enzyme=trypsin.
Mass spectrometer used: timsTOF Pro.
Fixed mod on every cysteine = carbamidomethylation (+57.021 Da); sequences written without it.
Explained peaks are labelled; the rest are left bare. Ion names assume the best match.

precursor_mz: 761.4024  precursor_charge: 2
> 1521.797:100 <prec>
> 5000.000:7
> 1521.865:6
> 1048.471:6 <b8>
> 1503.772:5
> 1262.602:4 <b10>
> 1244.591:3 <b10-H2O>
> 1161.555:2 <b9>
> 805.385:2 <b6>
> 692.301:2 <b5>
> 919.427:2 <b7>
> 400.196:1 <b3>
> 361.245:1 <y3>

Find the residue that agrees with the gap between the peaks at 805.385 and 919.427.
Peak-to-peak difference 114.042; matches asparagine (N), residue mass 114.043.

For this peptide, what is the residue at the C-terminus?
Lysine (K).

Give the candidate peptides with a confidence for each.
RQDYEINELTIK
Reliability: secure

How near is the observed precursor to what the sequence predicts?
The calculated value is m/z 761.3990, and the resulting error is +4.4 ppm.

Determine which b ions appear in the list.
b3, b5, b6, b7, b8, b9 and b10.

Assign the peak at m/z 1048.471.
m/z 1048.471 is b8: the first 8 residues (RQDYEINE), charge 1+.